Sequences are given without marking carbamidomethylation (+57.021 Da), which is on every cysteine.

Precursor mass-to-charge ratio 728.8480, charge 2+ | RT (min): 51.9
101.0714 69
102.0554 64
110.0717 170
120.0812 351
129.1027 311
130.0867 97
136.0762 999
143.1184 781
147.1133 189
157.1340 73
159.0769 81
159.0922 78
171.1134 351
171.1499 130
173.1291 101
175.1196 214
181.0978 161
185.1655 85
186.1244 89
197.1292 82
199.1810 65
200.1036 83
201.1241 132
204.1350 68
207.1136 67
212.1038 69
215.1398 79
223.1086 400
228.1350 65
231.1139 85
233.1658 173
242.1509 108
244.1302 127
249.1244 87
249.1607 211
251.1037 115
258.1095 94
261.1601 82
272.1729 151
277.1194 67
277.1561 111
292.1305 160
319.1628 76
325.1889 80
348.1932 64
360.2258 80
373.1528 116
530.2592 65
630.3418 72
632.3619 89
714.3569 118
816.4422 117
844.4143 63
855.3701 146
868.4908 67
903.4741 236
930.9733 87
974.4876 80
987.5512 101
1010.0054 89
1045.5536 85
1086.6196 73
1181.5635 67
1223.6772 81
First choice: EFNYSSVMQVPR, probability 99%
Matched intensity: 29%
Bond coverage: 6 of 11
Measured neutral mass: 1455.681 Da
Residues the ladder does not order: E1-F2, N3-Y4, S6-V7, M8-V10
Peak assignments: 136.0762 is Imm-Y | 120.0812 is Imm-F | 903.4741 is y8 | 175.1196 is y1 | 272.1729 is y2 | 816.4422 is y7 | 373.1528 is b3-H2O | 249.1244 is a2 | 325.1889 is int(QVP) | 630.3418 is y5 | 101.0714 is Imm-Q | 277.1194 is b2 | 102.0554 is a1

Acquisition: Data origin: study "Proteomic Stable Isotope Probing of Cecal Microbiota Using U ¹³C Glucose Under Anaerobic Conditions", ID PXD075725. The sample: organism: mouse cecal microbiota; treatment: 100% U-13C glucose labelling; medium: deoxygenated M9 medium with 0.3 g/L sodium thioglycolate; setting: anaerobic incubation. For digestion, trypsin was used. Fragmentation: HCD; instrument: Orbitrap Fusion Lumos.